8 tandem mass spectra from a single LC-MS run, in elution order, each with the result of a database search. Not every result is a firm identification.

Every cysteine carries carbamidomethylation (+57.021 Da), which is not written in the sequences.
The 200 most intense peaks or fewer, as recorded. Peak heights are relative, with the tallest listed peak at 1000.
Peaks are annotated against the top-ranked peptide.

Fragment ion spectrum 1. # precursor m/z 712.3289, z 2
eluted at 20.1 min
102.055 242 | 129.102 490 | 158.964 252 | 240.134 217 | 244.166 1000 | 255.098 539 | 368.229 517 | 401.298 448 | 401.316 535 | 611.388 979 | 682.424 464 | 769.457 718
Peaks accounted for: 244.166 [y2 +PK], 611.388 [y6], 682.424 [y7 +A], 769.457 [y8 +S], 129.102 [y1-H2O], 255.098 [b2-H2O], 240.134 [internal APA], 368.229 [internal PAAK], 102.055 [immonium E]
Ranked matches:
  [Acetyl]-TENS[Phospho]TSAPAAKPK [45%]
  [Acetyl]-T[Phospho]ENSTSAPAAKPK [35%]
  [Acetyl]-TENST[Phospho]SAPAAKPK [10%]
  other [10%]
Same sequence; the site is what is uncertain.
Source protein: Histone H1.0 (H1-0, P07305)

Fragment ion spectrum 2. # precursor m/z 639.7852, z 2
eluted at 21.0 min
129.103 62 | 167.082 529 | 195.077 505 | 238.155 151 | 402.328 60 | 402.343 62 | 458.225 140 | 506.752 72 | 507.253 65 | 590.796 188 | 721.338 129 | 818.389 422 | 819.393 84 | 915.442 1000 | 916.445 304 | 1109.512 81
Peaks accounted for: 721.338 [y7], 818.389 [y8 +P], 915.442 [y9 +P], 458.225 [y9^2], 506.752 [y10^2 +P], 129.103 [y1-H2O], 590.796 [precursor-H3PO4^2], 507.253 [y10^2 13C], 819.393 [y8 13C], 916.445 [y9 13C]
Ranked matches:
  VS[Phospho]PPPPSDTSSK [90%]
Mods: phosphorylation on S2; Source protein: Zinc finger protein SNAI2 (SNAI2, O43623)

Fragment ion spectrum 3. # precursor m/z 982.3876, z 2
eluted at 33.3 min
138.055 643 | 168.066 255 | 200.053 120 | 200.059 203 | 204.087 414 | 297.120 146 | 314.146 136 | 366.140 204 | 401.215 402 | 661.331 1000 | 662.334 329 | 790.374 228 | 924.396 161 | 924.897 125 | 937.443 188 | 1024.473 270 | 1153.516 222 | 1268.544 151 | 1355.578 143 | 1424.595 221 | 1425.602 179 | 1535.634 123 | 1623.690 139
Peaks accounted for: 401.215 [y3 +PER], 661.331 [y5 +PY], 790.374 [y6 +E], 937.443 [y7 +F], 1024.473 [y8 +S], 1153.516 [y9 +E], 1268.544 [y10 +D], 1355.578 [y11 +S], 314.146 [b3 +QNA], 1424.595 [y12-H3PO4], 1623.690 [y14-H3PO4], 297.120 [b3-NH3], 662.334 [y5 13C], 1425.602 [y12-H3PO4 13C]
Ranked matches:
  QNAQS[Phospho]SDESFEPYPER [95%]
  QNAQSS[Phospho]DESFEPYPER [5%]
Same sequence; the site is what is uncertain.
Mods: phosphorylation on S5; Source protein: Zinc finger protein 276 (ZNF276, Q8N554)

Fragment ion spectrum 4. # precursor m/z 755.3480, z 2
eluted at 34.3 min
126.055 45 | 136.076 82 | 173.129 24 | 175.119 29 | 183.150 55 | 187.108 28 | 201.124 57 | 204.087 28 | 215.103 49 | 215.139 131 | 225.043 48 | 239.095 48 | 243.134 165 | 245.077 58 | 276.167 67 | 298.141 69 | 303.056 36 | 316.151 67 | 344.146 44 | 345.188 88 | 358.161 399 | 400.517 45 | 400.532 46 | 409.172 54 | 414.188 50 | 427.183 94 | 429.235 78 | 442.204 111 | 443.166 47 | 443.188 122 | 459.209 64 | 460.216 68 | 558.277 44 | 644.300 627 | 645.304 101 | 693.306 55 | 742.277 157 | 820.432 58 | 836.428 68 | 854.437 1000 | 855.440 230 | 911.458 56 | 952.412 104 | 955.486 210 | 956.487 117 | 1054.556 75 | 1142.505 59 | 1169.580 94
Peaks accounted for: 175.119 [y1 +R], 276.167 [y2 +T], 443.166 [y3 +S[Phospho]], 742.277 [y6 +PSD], 952.412 [y8 +PI], 243.134 [b2 +IE], 358.161 [b3 +D], 558.277 [b5 +VT], 345.188 [y3-H3PO4], 460.216 [y4-H3PO4], 644.300 [y6-H3PO4], 854.437 [y8-H3PO4], 955.486 [y9-H3PO4], 1054.556 [y10-H3PO4], 1169.580 [y11-H3PO4], 215.139 [a2], 173.129 [internal VT-CO], 187.108 [internal DV-CO], 201.124 [internal VT], 215.103 [internal DV], 245.077 [internal ED], 298.141 [internal DVT-H2O], 316.151 [internal DVT], 344.146 [internal EDV], 645.304 [y6-H3PO4 13C], 855.440 [y8-H3PO4 13C], 956.487 [y9-H3PO4 13C]
Ranked matches:
  IEDVTPIPSDS[Phospho]TR [95%]
Mods: phosphorylation on S11; Source protein: Small ribosomal subunit protein uS11 (RPS14, P62263)

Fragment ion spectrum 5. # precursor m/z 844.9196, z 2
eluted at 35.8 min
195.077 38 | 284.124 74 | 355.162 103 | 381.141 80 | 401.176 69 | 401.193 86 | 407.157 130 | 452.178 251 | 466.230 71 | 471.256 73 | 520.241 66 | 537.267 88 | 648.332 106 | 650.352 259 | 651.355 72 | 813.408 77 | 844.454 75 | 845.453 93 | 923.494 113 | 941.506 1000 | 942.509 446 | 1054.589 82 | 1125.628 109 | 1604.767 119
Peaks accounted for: 648.332 [y7], 941.506 [y10 +PPV], 471.256 [y10^2], 1054.589 [y11 +L], 1125.628 [y12 +A], 923.494 [y10-H2O], 466.230 [b5-H3PO4], 537.267 [b6-H3PO4], 650.352 [b7-H3PO4], 284.124 [internal PGE], 355.162 [internal PGEA], 651.355 [b7-H3PO4 13C], 942.509 [y10 13C]
Ranked matches:
  LS[Phospho]PGEALPPVSQAGTGK [90%]
Mods: phosphorylation on S2; Source protein: Tensin-2 (TNS2, Q63HR2)

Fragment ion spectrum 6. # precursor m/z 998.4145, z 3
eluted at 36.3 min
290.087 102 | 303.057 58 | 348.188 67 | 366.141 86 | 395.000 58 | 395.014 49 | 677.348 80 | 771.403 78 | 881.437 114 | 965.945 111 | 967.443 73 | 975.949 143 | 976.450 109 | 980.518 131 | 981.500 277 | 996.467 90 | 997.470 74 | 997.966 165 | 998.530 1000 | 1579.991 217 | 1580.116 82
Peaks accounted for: none
Ranked matches: no reliable match

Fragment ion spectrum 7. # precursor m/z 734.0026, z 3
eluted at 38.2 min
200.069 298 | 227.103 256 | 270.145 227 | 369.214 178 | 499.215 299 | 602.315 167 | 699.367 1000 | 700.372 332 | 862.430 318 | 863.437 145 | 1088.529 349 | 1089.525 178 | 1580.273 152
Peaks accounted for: 602.315 [y6], 699.367 [y7 +P], 862.430 [y8 +Y], 1088.529 [y10 +PE], 270.145 [b3-H3PO4], 369.214 [b4-H3PO4], 227.103 [internal PE], 499.215 [internal PSEGQ], 700.372 [y7 13C], 863.437 [y8 13C], 1089.525 [y10 13C]
Ranked matches:
  TVS[Phospho]VPSEGQFPEYPPEGATK [65%]
  T[Phospho]VSVPSEGQFPEYPPEGATK [15%]
  TVSVPS[Phospho]EGQFPEYPPEGATK [10%]
Same sequence; the site is what is uncertain.
Source protein: Isoform 2 of Ras GTPase-activating protein nGAP (RASAL2, Q9UJF2-2)

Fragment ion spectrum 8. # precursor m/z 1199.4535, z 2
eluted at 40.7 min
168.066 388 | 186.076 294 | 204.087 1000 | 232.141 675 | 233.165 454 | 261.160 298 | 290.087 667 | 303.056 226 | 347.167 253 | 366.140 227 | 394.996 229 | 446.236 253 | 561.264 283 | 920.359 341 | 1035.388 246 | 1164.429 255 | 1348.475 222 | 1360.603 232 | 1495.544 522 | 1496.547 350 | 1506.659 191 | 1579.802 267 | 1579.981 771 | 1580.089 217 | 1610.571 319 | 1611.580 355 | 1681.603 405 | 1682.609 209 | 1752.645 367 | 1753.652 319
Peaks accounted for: 232.141 [y2 +GR], 347.167 [y3 +D], 446.236 [y4 +V], 561.264 [y5 +D], 920.359 [y8 +EDD], 1035.388 [y9 +D], 1164.429 [y10 +E], 261.160 [b2 +FL], 1348.475 [y12-H3PO4], 1495.544 [y13-H3PO4], 1610.571 [y14-H3PO4], 1681.603 [y15-H3PO4], 1752.645 [y16-H3PO4], 233.165 [a2], 1496.547 [y13-H3PO4 13C], 1611.580 [y14-H3PO4 13C], 1682.609 [y15-H3PO4 13C], 1753.652 [y16-H3PO4 13C]
Ranked matches:
  FLESAAADFS[Phospho]DEDEDDDVDGR [99%]
Mods: phosphorylation on S10; Source protein: Striatin (STRN, O43815)

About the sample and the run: This sample is of Homo sapiens origin. Digest: trypsin. Run on Q Exactive HF, fragmented with HCD.